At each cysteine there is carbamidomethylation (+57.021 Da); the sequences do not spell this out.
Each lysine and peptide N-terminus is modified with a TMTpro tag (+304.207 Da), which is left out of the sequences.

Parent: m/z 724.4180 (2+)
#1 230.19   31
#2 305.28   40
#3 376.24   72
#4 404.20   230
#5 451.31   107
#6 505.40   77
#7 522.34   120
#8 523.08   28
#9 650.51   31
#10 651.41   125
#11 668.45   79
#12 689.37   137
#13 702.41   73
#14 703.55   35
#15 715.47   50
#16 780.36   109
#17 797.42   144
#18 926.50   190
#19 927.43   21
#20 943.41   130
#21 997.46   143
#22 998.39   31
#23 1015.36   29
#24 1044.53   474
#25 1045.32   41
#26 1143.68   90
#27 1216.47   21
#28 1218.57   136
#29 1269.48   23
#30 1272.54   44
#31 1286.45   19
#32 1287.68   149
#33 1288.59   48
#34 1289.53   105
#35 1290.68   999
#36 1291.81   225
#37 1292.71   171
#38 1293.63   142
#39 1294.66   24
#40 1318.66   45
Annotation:
ion	m/z
a1	376.24
b1	404.20
y1	451.31
y2	522.34
b3-H2O	650.51
y3	651.41
b3	668.45
prec-H2O^2+	715.47
y4	780.36
b4	797.42
b5	926.50
b5 isotope	927.43
y5	943.41
b6	997.46
b6 isotope	998.39
y6	1044.53
Plausible peptides:
1. VTYEEAK, 0.99
Share of listed intensity explained: 43%
Taxon: Mus musculus
Peptide ends: one end was not made by the enzyme
Stretches of unproven order: none

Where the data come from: The analysed material came from Mus musculus. Sample details: material: retina; mixed conditions: nine mouse strains at 4, 12 and 18 months, both sexes, plus pooled carrier channel. The proteins were cleaved with trypsin. MS2 spectra: CID, acquired on Orbitrap Eclipse. Fragment m/z values are accurate only to about 0.5.